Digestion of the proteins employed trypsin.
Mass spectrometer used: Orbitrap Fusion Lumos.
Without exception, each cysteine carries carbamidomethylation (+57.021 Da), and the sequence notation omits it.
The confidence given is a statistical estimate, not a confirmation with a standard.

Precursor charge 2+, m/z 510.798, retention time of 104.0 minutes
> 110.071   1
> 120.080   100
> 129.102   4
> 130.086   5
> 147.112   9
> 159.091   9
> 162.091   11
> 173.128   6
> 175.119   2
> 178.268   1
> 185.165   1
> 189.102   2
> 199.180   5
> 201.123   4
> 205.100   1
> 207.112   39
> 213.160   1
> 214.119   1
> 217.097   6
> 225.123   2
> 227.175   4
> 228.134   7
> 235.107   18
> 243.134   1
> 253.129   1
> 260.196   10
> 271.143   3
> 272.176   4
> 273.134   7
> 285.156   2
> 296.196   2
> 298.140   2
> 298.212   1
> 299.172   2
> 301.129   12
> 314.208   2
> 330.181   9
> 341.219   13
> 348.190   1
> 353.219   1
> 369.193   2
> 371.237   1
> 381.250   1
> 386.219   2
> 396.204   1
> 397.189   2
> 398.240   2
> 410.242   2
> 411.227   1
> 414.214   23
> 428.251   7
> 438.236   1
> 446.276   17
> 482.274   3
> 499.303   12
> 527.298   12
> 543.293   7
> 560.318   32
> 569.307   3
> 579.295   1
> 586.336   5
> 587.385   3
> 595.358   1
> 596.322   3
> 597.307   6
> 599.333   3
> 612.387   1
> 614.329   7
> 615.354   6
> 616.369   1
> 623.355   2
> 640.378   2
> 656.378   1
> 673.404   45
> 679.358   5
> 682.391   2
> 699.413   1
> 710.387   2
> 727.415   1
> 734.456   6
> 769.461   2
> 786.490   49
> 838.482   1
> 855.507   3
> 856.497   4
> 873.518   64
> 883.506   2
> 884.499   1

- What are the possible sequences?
  #1 FSLLNWIK (99%)

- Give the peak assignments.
  120.080 immonium F, 129.102 y1-H2O, 130.086 y1-NH3, 147.112 y1, 159.091 immonium W, 173.128 internal SL-CO, 199.180 internal LL-CO, 201.123 internal SL, 207.112 a2, 217.097 b2-H2O, 227.175 internal LL, 228.134 internal LN, 235.107 b2, 260.196 y2, 273.134 internal NW-CO, 296.196 internal SLL-H2O, 301.129 internal NW, 314.208 internal SLL, 330.181 b3-H2O, 341.219 internal LLN, 348.190 b3, 414.214 internal LNW, 428.251 internal SLLN, 446.276 y3, 527.298 internal LLNW, 543.293 y4-NH3, 560.318 y4, 656.378 y5-NH3, 673.404 y5, 769.461 y6-NH3, 786.490 y6, 855.507 y7-H2O, 856.497 y7-NH3, 873.518 y7

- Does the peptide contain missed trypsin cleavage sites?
  None.